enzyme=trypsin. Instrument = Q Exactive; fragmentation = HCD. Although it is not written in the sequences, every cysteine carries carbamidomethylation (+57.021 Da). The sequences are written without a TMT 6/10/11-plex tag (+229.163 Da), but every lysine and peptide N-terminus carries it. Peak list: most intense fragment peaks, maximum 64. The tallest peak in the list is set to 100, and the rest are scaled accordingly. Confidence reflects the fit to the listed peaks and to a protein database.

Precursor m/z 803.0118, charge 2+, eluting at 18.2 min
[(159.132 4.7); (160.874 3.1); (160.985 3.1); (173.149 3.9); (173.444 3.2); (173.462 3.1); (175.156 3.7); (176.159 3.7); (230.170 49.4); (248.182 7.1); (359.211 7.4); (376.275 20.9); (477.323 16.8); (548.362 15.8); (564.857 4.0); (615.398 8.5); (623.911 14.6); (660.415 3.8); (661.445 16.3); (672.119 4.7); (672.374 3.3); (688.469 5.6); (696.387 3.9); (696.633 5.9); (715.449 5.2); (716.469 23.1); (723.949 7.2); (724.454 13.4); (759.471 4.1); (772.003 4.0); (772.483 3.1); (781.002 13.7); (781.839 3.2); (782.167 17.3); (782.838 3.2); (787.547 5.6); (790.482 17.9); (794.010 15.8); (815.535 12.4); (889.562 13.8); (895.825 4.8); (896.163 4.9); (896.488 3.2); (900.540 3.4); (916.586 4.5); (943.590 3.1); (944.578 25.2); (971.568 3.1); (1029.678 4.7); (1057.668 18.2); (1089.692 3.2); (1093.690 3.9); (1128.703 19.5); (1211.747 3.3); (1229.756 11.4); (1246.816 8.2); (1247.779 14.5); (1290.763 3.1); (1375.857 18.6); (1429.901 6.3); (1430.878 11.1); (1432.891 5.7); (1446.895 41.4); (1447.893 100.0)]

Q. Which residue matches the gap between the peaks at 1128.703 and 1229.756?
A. Gap: 101.053 | Match: threonine (T) | Residue mass: 101.048

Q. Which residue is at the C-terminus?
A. Lysine, symbol K.

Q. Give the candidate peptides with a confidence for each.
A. EKVELATK [almost certain, 99%]

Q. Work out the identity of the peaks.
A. 376.275 = y1, 477.323 = y2, 548.362 = y3, 661.445 = y4, 790.482 = y5, 889.562 = y6, 1246.816 = y7, 623.911 = y7^2, 359.211 = b1, 716.469 = b2, 815.535 = b3, 944.578 = b4, 1057.668 = b5, 1128.703 = b6, 564.857 = b6^2, 1229.756 = b7, 772.483 = y5-H2O, 615.398 = y7-NH3^2, 1211.747 = b7-H2O, 688.469 = a2, 787.547 = a3, 916.586 = a4, 1029.678 = a5, 794.010 = precursor-H2O^2, 230.170 = tag ion

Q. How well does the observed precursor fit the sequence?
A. Theoretical m/z = 803.0131, thus error = -1.7 ppm.

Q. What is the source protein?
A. Probable aldo-keto reductase 1 (At1g10810, Q9C5B9), residues 82 to 89; it is shared, with other genes numbering 17.

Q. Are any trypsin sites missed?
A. Uncut after K2; total 1.